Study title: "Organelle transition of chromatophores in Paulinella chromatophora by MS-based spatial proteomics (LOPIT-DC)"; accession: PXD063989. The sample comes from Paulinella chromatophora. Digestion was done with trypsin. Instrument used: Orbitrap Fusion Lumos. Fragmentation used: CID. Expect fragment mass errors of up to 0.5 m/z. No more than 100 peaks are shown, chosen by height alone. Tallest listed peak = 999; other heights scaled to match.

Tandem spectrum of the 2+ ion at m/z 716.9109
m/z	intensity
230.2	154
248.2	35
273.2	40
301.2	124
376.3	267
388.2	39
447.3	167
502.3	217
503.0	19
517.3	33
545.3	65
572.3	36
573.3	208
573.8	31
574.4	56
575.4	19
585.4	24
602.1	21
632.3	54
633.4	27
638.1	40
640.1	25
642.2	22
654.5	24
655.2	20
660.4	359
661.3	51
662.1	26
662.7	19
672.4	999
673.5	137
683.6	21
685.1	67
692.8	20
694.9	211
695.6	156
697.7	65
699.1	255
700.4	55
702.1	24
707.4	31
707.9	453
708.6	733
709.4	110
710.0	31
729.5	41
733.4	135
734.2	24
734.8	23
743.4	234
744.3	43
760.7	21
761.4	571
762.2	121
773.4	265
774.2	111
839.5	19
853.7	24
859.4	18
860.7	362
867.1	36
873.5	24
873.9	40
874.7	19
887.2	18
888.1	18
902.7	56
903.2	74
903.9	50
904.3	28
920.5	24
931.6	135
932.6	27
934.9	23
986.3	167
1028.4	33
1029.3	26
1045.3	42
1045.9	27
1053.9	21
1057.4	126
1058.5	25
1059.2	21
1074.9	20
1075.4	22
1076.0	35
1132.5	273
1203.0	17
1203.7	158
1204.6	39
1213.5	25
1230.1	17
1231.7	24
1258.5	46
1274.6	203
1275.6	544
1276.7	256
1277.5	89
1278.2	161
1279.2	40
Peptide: (+229.16)-ASNASTPQAK(+229.16)
Probability correct: 99%
Modifications: a TMT 6/10/11-plex tag on the N-terminus and a TMT 6/10/11-plex tag on K10
Mass error: -1.0 ppm
Backbone bonds with an ion: 9 of 9
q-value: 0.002
From protein: Photosystem I reaction center subunit III (psaF, B1X5F6)
Protein positions: 41-50
Residues the ladder does not order: none
Interpreted peaks:
273.2	a1
301.2	b1
376.3	y1
388.2	b2
447.3	y2
502.3	b3
545.3	a4
573.3	b4
575.4	y3
632.3	a5
654.5	y4-H2O
660.4	b5
661.3	b5 isotope
672.4	y4
673.5	y4 isotope
707.9	prec-H2O++
743.4	b6-H2O
744.3	b6-H2O isotope
761.4	b6
762.2	b6 isotope
773.4	y5
774.2	y5 isotope
860.7	y6
931.6	y7
932.6	y7 isotope
1057.4	b9
1058.5	b9 isotope
1132.5	y9